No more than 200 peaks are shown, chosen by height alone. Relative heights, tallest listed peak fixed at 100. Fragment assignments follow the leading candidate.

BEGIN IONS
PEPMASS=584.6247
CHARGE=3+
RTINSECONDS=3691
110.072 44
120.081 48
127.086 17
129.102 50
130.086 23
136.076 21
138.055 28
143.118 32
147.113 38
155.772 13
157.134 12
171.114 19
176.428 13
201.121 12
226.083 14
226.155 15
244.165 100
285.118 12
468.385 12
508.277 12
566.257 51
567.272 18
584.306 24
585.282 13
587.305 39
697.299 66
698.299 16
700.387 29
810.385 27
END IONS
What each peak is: 110.072 = H immonium, 129.102 = y1-H2O, 130.086 = y1-NH3, 147.113 = y1, 226.155 = y2-H2O, 244.165 = y2, 566.257 = b5, 587.305 = y5, 697.299 = b6, 698.299 = b6 M+1, 700.387 = y6, 810.385 = b7
Candidate: EHDLAMINQLLDDPK, confident
Theoretical neutral mass: 1750.8560 Da; Precursor mass error: -2.1 ppm; Explained intensity: 61%; Observed mass: 1750.852 Da; Order taken from the database: E1-A5, N8-Q9, L11-D13

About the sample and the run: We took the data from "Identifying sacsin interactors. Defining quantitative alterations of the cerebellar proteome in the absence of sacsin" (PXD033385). Organisms in this study: Homo sapiens and Mus musculus. Conditions of this sample: strain: C57BL/6; material: cerebellum; genotype: Sacs knockout; extract: whole tissue lysate (8 M urea); method: Orbitrap Exploris 480. Digestion protease: trypsin. Fragmentation type: HCD.